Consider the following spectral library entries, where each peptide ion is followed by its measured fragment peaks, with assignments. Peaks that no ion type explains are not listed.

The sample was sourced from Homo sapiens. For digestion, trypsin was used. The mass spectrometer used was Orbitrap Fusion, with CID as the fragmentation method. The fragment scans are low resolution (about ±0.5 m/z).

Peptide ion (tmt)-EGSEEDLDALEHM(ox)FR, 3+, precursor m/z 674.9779
322.2 0.22 (y(2))
460.4 0.36 (y(7) 2+)
469.3 0.26 (y(3))
503.3 0.18 (b(3))
574.6 0.43 (y(9) 2+)
588.7 0.22 (b(9) 2+)
606.2 0.62 (y(4))
607.4 0.10 (y(4) isotope)
632.2 0.30 (y(10) 2+ or b(4))
735.4 0.59 (y(5))
736.4 0.33 (y(5) isotope)
761.5 0.19 (b(5))
848.5 0.23 (y(6))
876.5 1.00 (b(6))
877.5 0.41 (b(6) isotope)
919.5 0.14 (y(7))
989.6 0.12 (b(7))
1104.6 0.38 (b(8))
1105.5 0.21 (b(8) isotope)
1175.7 0.29 (b(9))
Chance of being right: 0.99

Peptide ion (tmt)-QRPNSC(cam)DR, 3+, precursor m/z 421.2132
175.1 0.17 (y(1))
358.3 0.06 (b(1))
359.4 0.01 (b(1) isotope)
450.2 0.03 (y(3))
514.5 0.02 (b(2))
537.2 0.07 (y(4))
538.3 0.02 (y(4) isotope)
544.5 1.00 (b(7) 2+)
748.4 0.05 (y(6))
749.4 0.02 (y(6) isotope)
Chance of being right: 0.99